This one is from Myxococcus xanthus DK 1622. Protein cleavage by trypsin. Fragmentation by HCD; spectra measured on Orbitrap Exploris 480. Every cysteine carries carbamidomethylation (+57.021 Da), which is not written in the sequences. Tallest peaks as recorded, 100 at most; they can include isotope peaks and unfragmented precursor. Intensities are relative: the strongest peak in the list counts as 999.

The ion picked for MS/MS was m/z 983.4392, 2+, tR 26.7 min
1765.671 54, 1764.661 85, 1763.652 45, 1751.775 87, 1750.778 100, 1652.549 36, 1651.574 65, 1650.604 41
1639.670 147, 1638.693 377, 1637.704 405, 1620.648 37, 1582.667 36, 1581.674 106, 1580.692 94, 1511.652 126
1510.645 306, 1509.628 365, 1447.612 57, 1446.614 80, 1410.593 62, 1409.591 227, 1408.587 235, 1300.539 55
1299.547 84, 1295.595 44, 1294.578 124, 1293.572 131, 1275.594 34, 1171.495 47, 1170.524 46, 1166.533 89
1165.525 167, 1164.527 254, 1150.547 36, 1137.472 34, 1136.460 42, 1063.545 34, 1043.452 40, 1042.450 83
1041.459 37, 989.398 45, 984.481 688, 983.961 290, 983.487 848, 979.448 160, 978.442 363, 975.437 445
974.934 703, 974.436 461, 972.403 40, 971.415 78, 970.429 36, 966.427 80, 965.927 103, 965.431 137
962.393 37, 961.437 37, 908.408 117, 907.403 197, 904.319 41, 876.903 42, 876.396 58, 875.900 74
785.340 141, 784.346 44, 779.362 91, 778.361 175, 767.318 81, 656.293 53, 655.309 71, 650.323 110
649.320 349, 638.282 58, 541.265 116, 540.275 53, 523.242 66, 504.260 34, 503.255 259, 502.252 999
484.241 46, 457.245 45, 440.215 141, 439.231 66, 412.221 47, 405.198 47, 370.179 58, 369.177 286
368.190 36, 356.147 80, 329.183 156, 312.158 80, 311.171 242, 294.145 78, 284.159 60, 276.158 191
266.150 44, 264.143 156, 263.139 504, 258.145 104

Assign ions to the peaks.
y2+ = 276.158; y3+ = 405.198; y4+ = 502.252; y5+ = 649.320; y6+ = 778.361; y7+ = 907.403; y8+ = 978.442; y9+ = 1164.527; y10+ = 1293.572; y11+ = 1408.587; y12+ = 1509.628; y13+ = 1580.692; y14+ = 1637.704; y15+ = 1750.778; y15++ = 875.900; b3+ = 329.183; b5+ = 457.245; y2-H2O+ = 258.145; y4-H2O+ = 484.241; y10-H2O++ = 638.282; y14-NH3+ = 1620.648; b3-H2O+ = 311.171; b3-NH3+ = 312.158; b4-H2O+ = 368.190; b4-NH3+ = 369.177; b5-H2O+ = 439.231; b5-NH3+ = 440.215; b6-H2O+ = 540.275; b6-NH3+ = 541.265; b7-H2O+ = 655.309; b7-NH3+ = 656.293; b8-H2O+ = 784.346; b8-NH3+ = 785.340; b9-H2O+ = 970.429; b9-NH3+ = 971.415; b10-H2O+ = 1041.459; b10-NH3+ = 1042.450; b11-H2O+ = 1170.524; b11-NH3+ = 1171.495; b12-H2O+ = 1299.547; b13-H2O+ = 1446.614; precursor-H2O++ = 974.436; precursor-NH3++ = 974.934; int. PEE = 356.147; b4-NH3+ isotope = 370.179; y4+ isotope = 503.255; y4+ 2nd isotope = 504.260; y5+ isotope = 650.323; y6+ isotope = 779.362; y15++ isotope = 876.396; y15++ 2nd isotope = 876.903; y7+ isotope = 908.408; precursor-NH3++ isotope = 975.437; y8+ isotope = 979.448; b10-NH3+ isotope = 1043.452; y9+ isotope = 1165.525; y9+ 2nd isotope = 1166.533; y10+ isotope = 1294.578; y11+ isotope = 1409.591; y11+ 2nd isotope = 1410.593; b13-H2O+ isotope = 1447.612; y15+ isotope = 1751.775

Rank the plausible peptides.
QSIGATDEWAEEFPEEK (confidence 99%)

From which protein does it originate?
TIGR04551 family protein (MXAN_5931, Q1CZV5), residues 150 to 166.

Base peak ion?
m/z 502.252, ion y4+, the last 4 residues (PEEK), charge 1+.